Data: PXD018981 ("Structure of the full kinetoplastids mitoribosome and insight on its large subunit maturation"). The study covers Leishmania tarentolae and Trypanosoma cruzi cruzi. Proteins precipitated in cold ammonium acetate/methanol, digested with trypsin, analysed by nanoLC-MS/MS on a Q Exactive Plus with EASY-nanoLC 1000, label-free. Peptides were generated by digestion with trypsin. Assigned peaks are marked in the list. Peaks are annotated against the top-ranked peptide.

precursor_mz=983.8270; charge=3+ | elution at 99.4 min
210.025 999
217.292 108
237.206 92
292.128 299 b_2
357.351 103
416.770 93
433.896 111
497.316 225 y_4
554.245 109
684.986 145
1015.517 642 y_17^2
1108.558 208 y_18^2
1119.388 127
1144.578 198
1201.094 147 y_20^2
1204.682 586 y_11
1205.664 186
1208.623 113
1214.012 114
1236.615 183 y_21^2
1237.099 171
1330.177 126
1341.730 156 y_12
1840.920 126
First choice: YQSVANAWPNYWQHPSTSHVVPKPR
Estimated confidence: good
Next best: none found
Chemical formula: C136H193N39O36
Mass error: +4.1 ppm
Intensity explained: 46%
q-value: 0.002
Order not shown by the fragments: Y1-Q2, S3-V4, N6-A7, P9-Q13, P15-V21, P22-R25